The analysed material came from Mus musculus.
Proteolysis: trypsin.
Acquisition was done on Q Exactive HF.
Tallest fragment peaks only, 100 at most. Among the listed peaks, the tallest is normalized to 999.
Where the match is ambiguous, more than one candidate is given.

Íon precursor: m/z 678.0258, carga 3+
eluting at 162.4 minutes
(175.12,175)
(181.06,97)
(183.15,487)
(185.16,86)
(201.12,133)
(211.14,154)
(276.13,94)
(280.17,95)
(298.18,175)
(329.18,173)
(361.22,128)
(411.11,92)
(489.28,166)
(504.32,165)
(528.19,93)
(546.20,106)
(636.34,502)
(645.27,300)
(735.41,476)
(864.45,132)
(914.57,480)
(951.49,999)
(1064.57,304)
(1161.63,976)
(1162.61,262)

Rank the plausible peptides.
1. EDDSVVLIPLSEVFQVSR (0.99)

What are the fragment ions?
175.12 = y1 | 183.15 = internal-IP-CO | 201.12 = internal-LS | 211.14 = internal-IP | 276.13 = internal-FQ | 280.17 = internal-PLS-H2O | 298.18 = internal-PLS | 361.22 = y3 | 489.28 = y4 | 528.19 = b5-H2O | 546.20 = b5 | 636.34 = y5 | 645.27 = b6 | 735.41 = y6 | 864.45 = y7 | 951.49 = y8 | 1064.57 = y9 | 1161.63 = y10

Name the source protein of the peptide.
Ecto-ADP-ribosyltransferase 3 (Art3, Q8R2G4), residues 217 to 234.

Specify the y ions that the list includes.
y1, y3, y4, y5, y6, y7, y8, y9 and y10.

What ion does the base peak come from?
The peak at m/z 951.49 is y8: the last 8 residues (SEVFQVSR), charge 1+.

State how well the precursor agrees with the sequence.
Calculated m/z: 678.0248; error: +1.5 ppm.